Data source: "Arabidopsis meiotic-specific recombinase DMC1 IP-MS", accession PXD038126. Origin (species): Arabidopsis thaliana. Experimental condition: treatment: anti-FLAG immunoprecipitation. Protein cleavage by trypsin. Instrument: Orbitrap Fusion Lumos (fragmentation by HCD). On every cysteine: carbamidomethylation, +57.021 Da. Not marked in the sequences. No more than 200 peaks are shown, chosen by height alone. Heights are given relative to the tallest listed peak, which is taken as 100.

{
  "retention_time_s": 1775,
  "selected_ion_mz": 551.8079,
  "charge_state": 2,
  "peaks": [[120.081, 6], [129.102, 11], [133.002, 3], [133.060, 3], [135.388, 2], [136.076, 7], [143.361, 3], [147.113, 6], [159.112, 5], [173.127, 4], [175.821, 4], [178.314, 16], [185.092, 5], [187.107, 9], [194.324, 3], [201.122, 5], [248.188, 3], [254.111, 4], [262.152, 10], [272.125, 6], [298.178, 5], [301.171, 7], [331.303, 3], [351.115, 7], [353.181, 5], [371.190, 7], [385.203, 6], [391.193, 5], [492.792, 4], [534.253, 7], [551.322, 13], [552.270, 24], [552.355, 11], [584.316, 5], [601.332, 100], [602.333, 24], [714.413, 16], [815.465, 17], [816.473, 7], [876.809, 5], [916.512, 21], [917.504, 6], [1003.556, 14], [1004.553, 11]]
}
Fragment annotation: 159.112 a2, 187.107 b2, 262.152 y2, 301.171 y5++, 371.190 b4-H2O, 391.193 y3, 584.316 y5-NH3, 601.332 y5, 602.333 y5 isotope, 714.413 y6, 815.465 y7, 816.473 y7 isotope, 916.512 y8, 1003.556 y9, 1004.553 y9 isotope
Proposed peptides:
* VSTTLPIESR (0.99)
Modified residues: none
Molecular formula: C47H83N13O17
Mass error: -1.6 ppm
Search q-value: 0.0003
Precursor neutral mass: 1101.601 Da